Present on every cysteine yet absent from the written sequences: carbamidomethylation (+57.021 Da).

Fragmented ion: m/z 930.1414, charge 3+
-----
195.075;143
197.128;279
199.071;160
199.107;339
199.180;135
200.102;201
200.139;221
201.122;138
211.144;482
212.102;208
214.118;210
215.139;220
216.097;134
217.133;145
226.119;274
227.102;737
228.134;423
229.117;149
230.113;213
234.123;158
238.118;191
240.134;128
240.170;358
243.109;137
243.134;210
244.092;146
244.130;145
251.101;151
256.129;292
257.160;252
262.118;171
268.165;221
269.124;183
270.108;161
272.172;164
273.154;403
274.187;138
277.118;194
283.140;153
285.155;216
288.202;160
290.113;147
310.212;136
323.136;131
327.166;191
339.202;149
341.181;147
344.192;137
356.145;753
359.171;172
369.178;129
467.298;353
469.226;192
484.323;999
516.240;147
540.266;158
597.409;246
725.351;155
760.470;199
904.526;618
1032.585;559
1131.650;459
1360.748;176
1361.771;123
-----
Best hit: TK[+43.0058]AGDSTPEELANATQVQGSYLPIVR
P(correct): 40%
Fragment assignments:
-----
195.075;143 <none>
197.128;279 <none>
199.071;160 <none>
199.107;339 <none>
199.180;135 <none>
200.102;201 <none>
200.139;221 <none>
201.122;138 <none>
211.144;482 <none>
212.102;208 <none>
214.118;210 <none>
215.139;220 <none>
216.097;134 <none>
217.133;145 <none>
226.119;274 <none>
227.102;737 <none>
228.134;423 <none>
229.117;149 <none>
230.113;213 <none>
234.123;158 <none>
238.118;191 <none>
240.134;128 <none>
240.170;358 <none>
243.109;137 <none>
243.134;210 <none>
244.092;146 <internal AGD>
244.130;145 <none>
251.101;151 <none>
256.129;292 <b2-NH3>
257.160;252 <y2-NH3>
262.118;171 <none>
268.165;221 <none>
269.124;183 <none>
270.108;161 <none>
272.172;164 <none>
273.154;403 <b2>
274.187;138 <y2>
277.118;194 <none>
283.140;153 <none>
285.155;216 <internal VQG>
288.202;160 <none>
290.113;147 <none>
310.212;136 <internal PIV>
323.136;131 <none>
327.166;191 <b3-NH3>
339.202;149 <none>
341.181;147 <none>
344.192;137 <b3>
356.145;753 <internal PEE>
359.171;172 <none>
369.178;129 <none>
467.298;353 <y4-NH3>
469.226;192 <internal PEEL>
484.323;999 <y4>
516.240;147 <b5>
540.266;158 <internal PEELA>
597.409;246 <y5>
725.351;155 <none>
760.470;199 <y6>
904.526;618 <y8>
1032.585;559 <y9>
1131.650;459 <y10>
1360.748;176 <y12>
1361.771;123 <none>
-----

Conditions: Cleavage enzyme: trypsin. Fragmentation: HCD.